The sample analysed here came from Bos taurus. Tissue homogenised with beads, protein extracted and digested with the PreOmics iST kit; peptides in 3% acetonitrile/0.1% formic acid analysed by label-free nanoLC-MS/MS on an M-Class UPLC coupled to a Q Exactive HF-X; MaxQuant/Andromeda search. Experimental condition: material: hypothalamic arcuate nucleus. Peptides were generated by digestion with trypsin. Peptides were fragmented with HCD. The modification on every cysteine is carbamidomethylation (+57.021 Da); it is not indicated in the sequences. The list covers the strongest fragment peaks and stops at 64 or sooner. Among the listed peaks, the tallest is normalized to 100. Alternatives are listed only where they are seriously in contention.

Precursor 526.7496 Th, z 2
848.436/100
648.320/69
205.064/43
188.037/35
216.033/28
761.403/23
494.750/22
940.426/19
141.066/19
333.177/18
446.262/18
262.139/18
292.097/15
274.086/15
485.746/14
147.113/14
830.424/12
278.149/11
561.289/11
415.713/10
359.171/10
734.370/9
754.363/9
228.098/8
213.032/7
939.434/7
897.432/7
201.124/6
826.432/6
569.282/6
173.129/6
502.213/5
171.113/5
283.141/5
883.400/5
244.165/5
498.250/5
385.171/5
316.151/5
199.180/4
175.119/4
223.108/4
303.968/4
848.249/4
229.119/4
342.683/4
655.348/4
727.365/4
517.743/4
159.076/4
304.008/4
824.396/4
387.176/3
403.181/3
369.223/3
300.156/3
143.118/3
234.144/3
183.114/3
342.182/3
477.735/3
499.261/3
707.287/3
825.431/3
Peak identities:
b2-CH4SO	141.066
y1	147.113
int SI-CO	173.129
int SI-H2O	183.114
int SI	201.124
b2	205.064
b3-CH4SO	228.098
int DL	229.119
y2	262.139
b3-H2O	274.086
b3	292.097
int DLA	300.156
y3-NH3	316.151
y3	333.177
int SISD	403.181
y8-H2O 2+	415.713
y4	446.262
prec-CH4SO 2+	494.750
prec-H2O 2+	517.743
y5	561.289
y6	648.320
b8-CH4SO	727.365
y7	761.403
y8-H2O	830.424
y8	848.436
Interpretation: GM(+15.99)SISDLADK, probability 99%
Modifications: oxidation on M2
Molecular formula: C42H73N11O18S
Theoretical neutral mass: 1051.4856 Da
Precursor error: -0.9 ppm
Share of listed intensity explained: 62%
Source protein: MICOS complex subunit MIC60 (IMMT, A0A3Q1LYI6)
Protein's organism: Bos taurus